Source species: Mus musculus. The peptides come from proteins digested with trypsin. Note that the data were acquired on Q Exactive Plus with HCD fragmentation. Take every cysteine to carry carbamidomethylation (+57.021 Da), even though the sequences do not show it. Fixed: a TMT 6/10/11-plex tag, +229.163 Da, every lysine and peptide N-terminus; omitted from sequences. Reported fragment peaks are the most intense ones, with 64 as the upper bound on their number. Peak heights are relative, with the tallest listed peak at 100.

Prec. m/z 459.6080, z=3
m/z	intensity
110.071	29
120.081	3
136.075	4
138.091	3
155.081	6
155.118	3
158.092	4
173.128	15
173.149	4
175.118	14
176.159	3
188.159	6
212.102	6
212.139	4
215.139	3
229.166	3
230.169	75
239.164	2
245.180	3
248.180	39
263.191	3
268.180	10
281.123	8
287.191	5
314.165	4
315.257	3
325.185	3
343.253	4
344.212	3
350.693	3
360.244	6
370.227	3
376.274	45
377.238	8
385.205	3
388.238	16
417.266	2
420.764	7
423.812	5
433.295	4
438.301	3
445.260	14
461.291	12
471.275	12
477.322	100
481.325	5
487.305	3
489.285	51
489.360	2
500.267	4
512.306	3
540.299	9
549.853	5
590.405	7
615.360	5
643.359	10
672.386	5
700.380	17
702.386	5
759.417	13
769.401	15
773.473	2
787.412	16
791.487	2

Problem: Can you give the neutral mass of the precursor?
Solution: 1375.802 Da, found by subtracting 1.00728 from the m/z and multiplying the difference by 3.

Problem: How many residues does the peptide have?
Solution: The peptide is 9 residues long.

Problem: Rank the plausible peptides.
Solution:
  AGDLNSITK | 98%

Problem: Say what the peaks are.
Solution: 376.274 y1, 477.322 y2, 239.164 y2^2, 590.405 y3, 791.487 y5, 700.380 b5, 787.412 b6, 287.191 y3-NH3^2, 773.473 y5-H2O, 769.401 b6-H2O, 445.260 a3, 672.386 a5, 759.417 a6, 230.169 cleaved tag

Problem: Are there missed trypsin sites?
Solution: There are none.